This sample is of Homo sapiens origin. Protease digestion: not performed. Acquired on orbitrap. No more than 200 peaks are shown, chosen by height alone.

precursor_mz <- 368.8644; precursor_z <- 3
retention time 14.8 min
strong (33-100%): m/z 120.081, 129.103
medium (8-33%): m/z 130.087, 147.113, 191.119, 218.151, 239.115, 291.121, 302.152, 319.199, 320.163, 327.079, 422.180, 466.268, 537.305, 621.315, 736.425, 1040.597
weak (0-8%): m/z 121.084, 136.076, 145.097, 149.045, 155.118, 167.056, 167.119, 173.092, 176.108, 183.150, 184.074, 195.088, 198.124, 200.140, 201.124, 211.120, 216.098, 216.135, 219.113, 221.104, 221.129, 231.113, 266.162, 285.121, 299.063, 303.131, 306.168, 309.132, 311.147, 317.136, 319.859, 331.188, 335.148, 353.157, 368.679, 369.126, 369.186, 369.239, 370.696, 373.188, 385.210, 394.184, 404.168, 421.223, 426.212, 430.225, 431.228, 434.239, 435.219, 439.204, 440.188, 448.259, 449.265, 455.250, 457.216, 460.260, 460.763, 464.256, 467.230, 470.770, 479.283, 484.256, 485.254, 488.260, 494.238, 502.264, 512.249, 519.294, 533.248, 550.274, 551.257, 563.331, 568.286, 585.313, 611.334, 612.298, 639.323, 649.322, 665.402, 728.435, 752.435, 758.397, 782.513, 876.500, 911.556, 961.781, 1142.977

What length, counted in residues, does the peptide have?
The peptide has 10 residues.

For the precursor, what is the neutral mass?
Taking the proton mass 1.00728 off the m/z and then multiplying by 3 gives 1103.571 Da.

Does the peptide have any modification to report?
No, none.

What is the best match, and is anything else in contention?
HTNSKAFTAK
Estimated confidence: 99%

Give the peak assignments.
- imm F, 120.081
- imm F isotope, 121.084
- y1-H2O, 129.103
- y1-NH3, 130.087
- internal TA-CO, 145.097
- y1, 147.113
- internal TA, 173.092
- internal AF-CO, 191.119
- internal SK-H2O, 198.124
- y2-H2O, 200.140
- y2-NH3, 201.124
- a2, 211.120
- internal TN, 216.098
- internal SK, 216.135
- y2, 218.151
- internal AF, 219.113
- b2-H2O, 221.104
- b2, 239.115
- internal TNS-H2O, 285.121
- internal TNS, 303.131
- y3, 319.199
- b6^2+, 320.163
- b3-H2O, 335.148
- b3, 353.157
- b4-H2O, 422.180
- internal TNSK, 431.228
- internal SKAF, 434.239
- b8-H2O^2+, 435.219
- b4, 440.188
- y4-H2O, 448.259
- y4-H2O isotope, 449.265
- y4, 466.268
- y5-H2O, 519.294
- y5, 537.305
- b5-H2O, 550.274
- b5-NH3, 551.257
- b5, 568.286
- b6-H2O, 621.315
- b6, 639.323
- y6, 665.402
- y7, 752.435

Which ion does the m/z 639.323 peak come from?
Ion b6 is the peak at m/z 639.323: the first 6 residues (HTNSKA), charge 1+.

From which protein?
Sorting nexin-11 (SNX11, Q9Y5W9), residues 43 to 52.